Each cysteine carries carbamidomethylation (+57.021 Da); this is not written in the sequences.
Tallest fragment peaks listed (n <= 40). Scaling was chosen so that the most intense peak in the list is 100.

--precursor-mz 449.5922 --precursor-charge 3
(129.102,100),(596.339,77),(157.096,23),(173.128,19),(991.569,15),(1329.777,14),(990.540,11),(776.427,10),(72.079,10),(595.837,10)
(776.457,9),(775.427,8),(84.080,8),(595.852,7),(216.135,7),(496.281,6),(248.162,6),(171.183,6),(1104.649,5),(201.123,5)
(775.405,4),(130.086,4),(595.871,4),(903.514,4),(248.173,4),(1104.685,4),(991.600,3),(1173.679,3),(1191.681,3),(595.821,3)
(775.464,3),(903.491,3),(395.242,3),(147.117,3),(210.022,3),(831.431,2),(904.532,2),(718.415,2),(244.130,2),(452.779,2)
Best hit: GVSLSKGGNVSLTK 99%
Mods: none; Formula: C57H103N17O20; Calculated mass: 1345.7565 Da; Mass error: -1.3 ppm; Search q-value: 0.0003; Precursor neutral mass: 1345.755 Da; Stretches of unproven order: G1-V2, G8-L12, T13-K14
Ions assigned: a2 = 129.102, b2 = 157.096, int. SL-CO = 173.128, y10 = 990.540, immonium V = 72.079, y12^2 = 595.837, y8 = 775.427, immonium K-NH3 = 84.080, a3 = 216.135, y2 = 248.162, int. SL = 201.123, y1-NH3 = 130.086, y9 = 903.514, y7 = 718.415, b3 = 244.130

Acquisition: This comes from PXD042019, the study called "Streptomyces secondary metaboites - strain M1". Taxonomy: Streptomyces globisporus. Sample conditions: strain: M1 (rhizosphere isolate); material: mycelium (intracellular proteins); time: 3 days; extract: tryptic/Lys-C peptides of TCA-precipitated protein. Protein cleavage by trypsin. Instrument: TripleTOF 5600.